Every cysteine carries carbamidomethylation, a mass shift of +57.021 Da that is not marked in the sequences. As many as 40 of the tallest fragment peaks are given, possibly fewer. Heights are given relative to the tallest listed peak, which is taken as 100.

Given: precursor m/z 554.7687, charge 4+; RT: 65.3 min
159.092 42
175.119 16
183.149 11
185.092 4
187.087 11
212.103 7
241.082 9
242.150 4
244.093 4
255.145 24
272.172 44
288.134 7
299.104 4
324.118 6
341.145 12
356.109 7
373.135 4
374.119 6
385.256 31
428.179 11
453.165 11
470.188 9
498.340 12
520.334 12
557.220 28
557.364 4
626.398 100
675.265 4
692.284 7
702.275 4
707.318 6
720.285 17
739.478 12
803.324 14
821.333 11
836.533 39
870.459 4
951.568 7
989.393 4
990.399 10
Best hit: SPNEEYTWEEDPLAGIIPR (0.99)
Modified residues: none; Chemical formula: C99H146N24O34; Monoisotopic mass: 2215.0433 Da; Precursor mass error: +1.1 ppm; Backbone bonds with an ion: 13 of 18; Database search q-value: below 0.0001; Protein match: Kinesin-like protein KIF11 (KIF11, P52732); Precursor neutral mass: 2215.046 Da; Stretches of unproven order: S1-P2, N3-E4, W8-E10, A14-G15
Assignments:
* 626.398 = y6
* 272.172 = y2
* 159.092 = immonium W
* 836.533 = y8
* 385.256 = y3
* 557.220 = b5
* 255.145 = y2-17
* 720.285 = b6
* 175.119 = y1
* 803.324 = b7-18
* 498.340 = y4
* 341.145 = int(PNE)
* 739.478 = y7
* 821.333 = b7
* 428.179 = b4
* 470.188 = int(PNEE)
* 212.103 = int(PN)
* 356.109 = int(EED-18)
* 692.284 = a6
* 951.568 = y9
* 288.134 = int(TW)
* 374.119 = int(EED)
* 185.092 = b2
* 242.150 = int(LAG)
* 989.393 = b8-18
* 244.093 = int(NE)
* 702.275 = b6-18
* 373.135 = int(NEE)

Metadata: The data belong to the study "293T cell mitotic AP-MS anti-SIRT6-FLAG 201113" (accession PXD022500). Sample source (organism): Homo sapiens. Recorded for this sample: strain: HEK293T; material: cells; treatment: paclitaxel (mitotic arrest); time: mitosis; medium: DMEM with 10% fetal bovine serum; extract: anti-FLAG immunoprecipitation, in-gel digest. Protease used: trypsin. The measurements used Q Exactive HF as the mass spectrometer and HCD for fragmentation.